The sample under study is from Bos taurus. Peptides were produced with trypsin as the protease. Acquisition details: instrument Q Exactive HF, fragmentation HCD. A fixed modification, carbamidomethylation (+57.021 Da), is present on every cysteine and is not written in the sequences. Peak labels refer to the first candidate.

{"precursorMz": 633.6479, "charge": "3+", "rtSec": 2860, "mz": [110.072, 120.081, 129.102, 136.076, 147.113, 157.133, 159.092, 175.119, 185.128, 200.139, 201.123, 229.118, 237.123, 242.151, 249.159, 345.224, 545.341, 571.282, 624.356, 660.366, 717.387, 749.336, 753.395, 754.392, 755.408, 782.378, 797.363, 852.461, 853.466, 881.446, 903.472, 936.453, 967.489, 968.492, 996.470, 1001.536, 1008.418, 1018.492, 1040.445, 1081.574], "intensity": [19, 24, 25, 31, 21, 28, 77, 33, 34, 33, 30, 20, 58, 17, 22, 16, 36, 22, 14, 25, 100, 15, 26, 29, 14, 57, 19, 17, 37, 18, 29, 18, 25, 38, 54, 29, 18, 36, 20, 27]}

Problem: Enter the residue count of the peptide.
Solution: Residue count: 18.

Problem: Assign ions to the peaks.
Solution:
ion	m/z
y1	175.119
y3	345.224
y5	545.341
y6	660.366
y7	717.387
y8	903.472
y9	1018.492
b5	571.282
b8	782.378
b9	881.446
b10	996.470
b16-18(2+)	797.363
internal SL	201.123
imm(W)	159.092

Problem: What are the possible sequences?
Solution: DRELGPGGVDWGDSLGLR (99%)

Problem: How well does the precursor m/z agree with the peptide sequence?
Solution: The computed m/z is 633.6500; the error is therefore -3.3 ppm.

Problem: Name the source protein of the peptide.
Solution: Tankyrase 1 binding protein 1 (TNKS1BP1, A0A3Q1N4H7), residues 1361 to 1378.

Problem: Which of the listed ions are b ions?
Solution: b5, b8, b9 and b10.